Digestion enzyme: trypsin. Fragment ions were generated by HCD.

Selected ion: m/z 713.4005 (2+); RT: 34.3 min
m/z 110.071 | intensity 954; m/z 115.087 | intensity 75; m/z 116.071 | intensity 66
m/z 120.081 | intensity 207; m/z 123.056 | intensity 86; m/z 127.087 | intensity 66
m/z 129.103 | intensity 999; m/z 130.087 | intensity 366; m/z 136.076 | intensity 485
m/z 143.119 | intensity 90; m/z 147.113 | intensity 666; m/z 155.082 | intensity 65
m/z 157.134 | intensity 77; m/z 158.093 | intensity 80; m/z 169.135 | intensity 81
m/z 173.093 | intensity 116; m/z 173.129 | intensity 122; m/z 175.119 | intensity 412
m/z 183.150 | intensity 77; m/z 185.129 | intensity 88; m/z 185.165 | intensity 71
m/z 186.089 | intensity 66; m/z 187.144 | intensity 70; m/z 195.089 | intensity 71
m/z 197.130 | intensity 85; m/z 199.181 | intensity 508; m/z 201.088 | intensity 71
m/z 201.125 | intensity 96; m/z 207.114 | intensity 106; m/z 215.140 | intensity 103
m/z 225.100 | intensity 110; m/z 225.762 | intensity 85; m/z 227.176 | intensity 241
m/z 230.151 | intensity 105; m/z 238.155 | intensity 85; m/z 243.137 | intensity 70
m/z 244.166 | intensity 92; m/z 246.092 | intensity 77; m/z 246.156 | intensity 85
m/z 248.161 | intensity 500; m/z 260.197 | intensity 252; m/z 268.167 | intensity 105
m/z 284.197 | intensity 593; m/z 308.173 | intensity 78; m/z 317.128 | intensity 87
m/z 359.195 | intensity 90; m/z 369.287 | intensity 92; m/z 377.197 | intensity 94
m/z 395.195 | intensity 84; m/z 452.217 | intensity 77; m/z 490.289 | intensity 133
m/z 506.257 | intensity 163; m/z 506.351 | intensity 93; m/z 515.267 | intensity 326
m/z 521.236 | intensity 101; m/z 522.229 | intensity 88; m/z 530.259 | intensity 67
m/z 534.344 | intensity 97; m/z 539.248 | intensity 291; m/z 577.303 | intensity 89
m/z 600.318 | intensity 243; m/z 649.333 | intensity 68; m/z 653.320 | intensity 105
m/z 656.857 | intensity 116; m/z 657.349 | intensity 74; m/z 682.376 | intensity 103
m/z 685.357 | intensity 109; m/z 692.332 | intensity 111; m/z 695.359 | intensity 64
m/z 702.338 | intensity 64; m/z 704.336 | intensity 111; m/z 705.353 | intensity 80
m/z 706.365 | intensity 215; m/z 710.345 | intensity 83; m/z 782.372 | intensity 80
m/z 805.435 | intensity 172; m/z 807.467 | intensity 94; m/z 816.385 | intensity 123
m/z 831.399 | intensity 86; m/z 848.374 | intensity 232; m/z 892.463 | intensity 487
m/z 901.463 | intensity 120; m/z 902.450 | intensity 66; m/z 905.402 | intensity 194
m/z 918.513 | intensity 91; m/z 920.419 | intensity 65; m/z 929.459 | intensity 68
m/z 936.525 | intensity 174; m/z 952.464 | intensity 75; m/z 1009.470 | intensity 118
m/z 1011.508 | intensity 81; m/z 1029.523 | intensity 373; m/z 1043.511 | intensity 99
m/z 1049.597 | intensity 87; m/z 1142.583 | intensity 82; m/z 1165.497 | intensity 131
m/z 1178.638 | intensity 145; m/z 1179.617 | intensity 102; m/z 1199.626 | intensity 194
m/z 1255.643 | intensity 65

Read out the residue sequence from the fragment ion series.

Given a precursor m/z of 713.4005 and a charge of 2+, the neutral mass equals 1424.786 Da.

y ladder, starting at 19.018 for water plus a proton, read from the C-terminus:
y1 147.113: +128.095 = K
y2 248.161: +101.048 = T
y3 377.197: +129.036 = E
y4 490.289: +113.092 = L/I
y6 706.365: +216.076 = tentatively C + L/I, or D + T, or E + S, order unknown
y7 805.435: +99.070 = V
y8 892.463: +87.028 = S
y9 1029.523: +137.060 = H
y11 1199.626: +170.103 = tentatively A + V, or G + L/I, order unknown
From the last y ion to the whole peptide (MH+): 226.17 = a mass that would fit L/I + L/I

Series: b; read from: N-terminus; start: a proton (1.007):
b2 227.176: +226.169 = a mass that would fit L/I + L/I
b3 284.197: +57.021 = G
b5 534.344: +250.147 = tentatively H + L/I, order unknown
b 807.467: +273.123 = tentatively S + W, order unknown
b 936.525: +129.058 = E
b 1049.597: +113.072 = L/I
b 1178.638: +129.041 = E
Delta mass, final b ion to full peptide (MH+ minus water): 229.15 = tentatively K + T, order unknown

Between the cleavages of b 284.197 and y 1029.523, by the precursor mass: 113.08 = L/I
Between the cleavages of b 807.467 and y 706.365, by the precursor mass: 87.03 = S

Sequence with mass gaps: [226.169 Da]GLHSVSELETK. L stands for leucine or isoleucine, which have the same mass.

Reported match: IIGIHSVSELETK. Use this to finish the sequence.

Gap 226.169 -> II (226.168)
Calculated mass 1424.787 Da; observed 1424.786 Da.

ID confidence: confident, 99%
Assigned peaks:
y1-H2O: 129.103
immonium H: 110.071
y1: 147.113
b3: 284.197
a2: 199.181
y2: 248.161
y8: 892.463
y9: 1029.523
y1-NH3: 130.087
y9(2+): 515.267
y11(2+): 600.318
b2: 227.176
y6: 706.365
y11: 1199.626
b9: 936.525
y7: 805.435
y9-H2O(2+): 506.257
b11: 1178.638
y4: 490.289
y12(2+): 656.857
internal-HS: 225.100
y2-H2O: 230.151
b5: 534.344
y3: 377.197
b8: 807.467
b9-H2O: 918.513
y3-H2O: 359.195
b10: 1049.597
y9-H2O: 1011.508
internal-GIH: 308.173